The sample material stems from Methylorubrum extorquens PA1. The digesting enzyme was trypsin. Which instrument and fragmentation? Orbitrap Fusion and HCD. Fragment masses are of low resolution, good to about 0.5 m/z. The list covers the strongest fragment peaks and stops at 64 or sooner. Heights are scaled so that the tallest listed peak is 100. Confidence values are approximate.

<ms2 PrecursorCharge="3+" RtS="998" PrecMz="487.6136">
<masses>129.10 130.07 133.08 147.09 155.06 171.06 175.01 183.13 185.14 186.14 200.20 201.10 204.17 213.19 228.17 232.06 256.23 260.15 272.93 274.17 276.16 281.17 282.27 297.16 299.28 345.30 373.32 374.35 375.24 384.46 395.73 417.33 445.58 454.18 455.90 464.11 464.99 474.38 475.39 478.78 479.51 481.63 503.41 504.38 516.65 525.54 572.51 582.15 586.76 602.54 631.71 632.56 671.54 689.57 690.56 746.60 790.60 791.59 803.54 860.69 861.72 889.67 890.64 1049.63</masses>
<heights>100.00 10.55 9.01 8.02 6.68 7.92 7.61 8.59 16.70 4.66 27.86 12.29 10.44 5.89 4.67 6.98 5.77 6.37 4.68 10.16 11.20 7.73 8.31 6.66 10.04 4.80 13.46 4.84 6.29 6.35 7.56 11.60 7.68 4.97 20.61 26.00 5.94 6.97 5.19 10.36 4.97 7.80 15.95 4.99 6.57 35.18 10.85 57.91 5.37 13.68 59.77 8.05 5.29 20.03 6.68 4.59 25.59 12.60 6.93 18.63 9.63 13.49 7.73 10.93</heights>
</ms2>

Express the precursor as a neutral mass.
Neutral mass = 3 × (m/z − 1.00728) = 1459.819 Da.

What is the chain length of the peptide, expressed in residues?
Length: 15 residues.

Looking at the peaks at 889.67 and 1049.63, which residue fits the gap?
The gap is 159.96, which matches cysteine (C) with carbamidomethylation, residue mass 160.03.

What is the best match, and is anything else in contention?
AKVLC[Carbamidomethyl]VTSGKGGVGK (99%)

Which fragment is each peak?
129.10  y1-H2O
631.71  y13++
582.15  y12++
525.54  y11++
200.20  b2
464.11  y14+++
790.60  y9
689.57  y8
602.54  y7
889.67  y10
791.59  y9 isotope
417.33  y5
1049.63  y11
572.51  b5
204.17  y2
299.28  b3
282.27  b3-NH3
890.64  y10 isotope
445.58  y10++
690.56  y8 isotope
384.46  a4
671.54  b6
345.30  y8++

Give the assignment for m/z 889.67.
You are looking at y10 at m/z 889.67, which corresponds to the last 10 residues (VTSGKGGVGK), charge 1+.